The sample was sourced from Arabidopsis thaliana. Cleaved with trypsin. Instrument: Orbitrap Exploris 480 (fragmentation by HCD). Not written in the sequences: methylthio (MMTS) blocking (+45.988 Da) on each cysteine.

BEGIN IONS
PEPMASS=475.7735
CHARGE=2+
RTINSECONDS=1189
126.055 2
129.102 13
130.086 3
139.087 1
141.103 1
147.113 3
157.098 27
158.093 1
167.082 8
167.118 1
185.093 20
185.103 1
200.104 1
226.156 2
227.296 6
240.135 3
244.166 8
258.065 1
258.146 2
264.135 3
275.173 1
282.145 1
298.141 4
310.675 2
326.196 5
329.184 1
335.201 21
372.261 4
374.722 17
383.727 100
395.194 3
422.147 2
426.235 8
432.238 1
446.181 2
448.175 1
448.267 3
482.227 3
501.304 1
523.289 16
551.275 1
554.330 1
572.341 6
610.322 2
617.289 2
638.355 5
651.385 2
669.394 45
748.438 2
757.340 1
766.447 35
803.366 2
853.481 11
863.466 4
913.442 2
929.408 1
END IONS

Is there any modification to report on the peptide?
None to report.

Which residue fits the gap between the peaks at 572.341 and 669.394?
Gap 97.053: proline (P), residue mass 97.053.

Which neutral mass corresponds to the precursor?
949.532 Da, which is the difference m/z − 1.00728 multiplied by 2.

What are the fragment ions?
y1 +K 147.113
y2 +P 244.166
y3 +K 372.261
y4 +E 501.304
y5 +A 572.341
y6 +P 669.394
y6^2 335.201
y7 +P 766.447
y7^2 383.727
y8 +S 853.481
b2 +PS 185.093
b3 +P 282.145
y1-H2O 129.102
y1-NH3 130.086
y2-H2O 226.156
y5-H2O 554.330
y6-H2O 651.385
y6-H2O^2 326.196
y7-H2O 748.438
y7-H2O^2 374.722
b2-H2O 167.082
b3-H2O 264.135
a2 157.098
internal EK-H2O 240.135
internal EK 258.146
internal PAE 298.141
internal AEK 329.184
internal PPAE 395.194
internal PAEK 426.235
internal PPAEK 523.289

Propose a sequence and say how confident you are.
PSPPAEKPK
Certainty: good, 90%

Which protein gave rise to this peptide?
Dihydrolipoyllysine-residue succinyltransferase component of 2-oxoglutarate dehydrogenase complex 1, mitochondrial (At5g55070, Q9FLQ4), residues 191 to 199 (shared; other genes: 4).